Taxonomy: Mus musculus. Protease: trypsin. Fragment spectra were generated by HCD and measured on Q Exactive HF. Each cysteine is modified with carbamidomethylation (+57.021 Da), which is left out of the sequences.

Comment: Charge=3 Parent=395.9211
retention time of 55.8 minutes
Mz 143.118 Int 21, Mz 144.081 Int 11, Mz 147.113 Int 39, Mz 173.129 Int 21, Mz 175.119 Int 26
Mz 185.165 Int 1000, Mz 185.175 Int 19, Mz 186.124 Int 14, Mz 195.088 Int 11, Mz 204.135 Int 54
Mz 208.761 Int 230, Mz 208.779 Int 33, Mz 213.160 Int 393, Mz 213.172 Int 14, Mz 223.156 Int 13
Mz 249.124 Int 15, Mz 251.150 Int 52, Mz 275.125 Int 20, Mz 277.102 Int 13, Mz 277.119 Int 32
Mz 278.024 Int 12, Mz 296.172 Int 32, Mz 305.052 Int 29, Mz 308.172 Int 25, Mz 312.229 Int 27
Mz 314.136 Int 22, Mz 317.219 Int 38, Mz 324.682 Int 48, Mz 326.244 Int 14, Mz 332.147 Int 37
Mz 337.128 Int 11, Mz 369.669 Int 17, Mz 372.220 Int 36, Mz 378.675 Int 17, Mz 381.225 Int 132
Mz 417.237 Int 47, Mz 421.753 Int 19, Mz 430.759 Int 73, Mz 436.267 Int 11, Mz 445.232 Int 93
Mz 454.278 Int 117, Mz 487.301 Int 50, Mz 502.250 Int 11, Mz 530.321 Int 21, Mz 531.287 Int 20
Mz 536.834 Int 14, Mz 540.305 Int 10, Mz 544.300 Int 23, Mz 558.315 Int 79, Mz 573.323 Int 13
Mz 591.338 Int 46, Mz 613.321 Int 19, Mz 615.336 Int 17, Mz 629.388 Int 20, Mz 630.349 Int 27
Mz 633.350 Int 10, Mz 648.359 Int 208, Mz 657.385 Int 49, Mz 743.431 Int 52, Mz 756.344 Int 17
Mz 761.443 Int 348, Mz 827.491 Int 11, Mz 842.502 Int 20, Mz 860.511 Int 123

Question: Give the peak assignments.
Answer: 185.165 = a2 | 213.160 = b2 | 761.443 = y7 | 648.359 = y6 | 381.225 = y7 2+ | 860.511 = y8 | 454.278 = y4 | 445.232 = int(LGHH) | 430.759 = y8 2+ | 204.135 = y2 | 251.150 = int(HL) | 487.301 = y9 2+ | 324.682 = y6 2+ | 591.338 = y5 | 147.113 = y1 | 317.219 = y3 | 332.147 = int(GHH) | 296.172 = y5 2+ | 312.229 = int(VIV) | 308.172 = int(LGH) | 275.125 = int(HH) | 186.124 = y2-H2O | 536.834 = y10 2+ | 326.244 = b3 | 223.156 = int(HL-CO) | 436.267 = y4-H2O | 195.088 = int(GH)

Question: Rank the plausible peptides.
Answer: IVIVLGHHLGK, probability 99%

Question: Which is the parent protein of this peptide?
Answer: Hemoglobin subunit beta-2 (Hbb-b2, P02089), residues 111 to 121 (shared; other genes: 5).

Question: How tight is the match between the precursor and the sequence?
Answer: Calculated m/z: 395.9204; error: +1.8 ppm.